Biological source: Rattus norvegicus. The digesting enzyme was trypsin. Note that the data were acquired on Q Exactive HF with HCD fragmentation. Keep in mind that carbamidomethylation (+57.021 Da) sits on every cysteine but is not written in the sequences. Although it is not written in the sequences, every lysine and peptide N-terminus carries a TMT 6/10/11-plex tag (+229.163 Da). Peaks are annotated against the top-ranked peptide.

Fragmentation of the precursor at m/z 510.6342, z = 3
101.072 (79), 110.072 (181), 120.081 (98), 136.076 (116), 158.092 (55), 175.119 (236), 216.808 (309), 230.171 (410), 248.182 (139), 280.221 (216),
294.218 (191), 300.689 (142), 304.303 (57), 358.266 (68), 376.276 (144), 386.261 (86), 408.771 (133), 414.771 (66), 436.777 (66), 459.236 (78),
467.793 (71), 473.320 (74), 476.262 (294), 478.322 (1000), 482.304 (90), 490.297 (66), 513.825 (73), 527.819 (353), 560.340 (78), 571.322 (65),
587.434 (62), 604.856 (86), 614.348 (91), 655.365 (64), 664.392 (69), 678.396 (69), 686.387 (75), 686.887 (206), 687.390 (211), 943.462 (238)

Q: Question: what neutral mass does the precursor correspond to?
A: 1528.881 Da, obtained as 3 × (m/z − 1.00728).

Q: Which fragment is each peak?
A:
175.119 → y(1)+
476.262 → y(4)+
943.462 → y(9)+
587.434 → b(1)+
294.218 → b(1)++
386.261 → b(3)++
414.771 → b(4)++
527.819 → b(6)++
604.856 → b(8)++
678.396 → b(9)++
158.092 → y(1)-NH3+
459.236 → y(4)-NH3+
120.081 → immonium F
230.171 → intact tag

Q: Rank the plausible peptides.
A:
1) KPSGPEPGFR (secure)

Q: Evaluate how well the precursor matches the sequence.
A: The theoretical m/z is 510.6329, which gives an error of +2.6 ppm.

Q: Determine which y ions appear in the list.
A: y1, y4 and y9.

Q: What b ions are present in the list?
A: b1, b3, b4, b6, b8 and b9.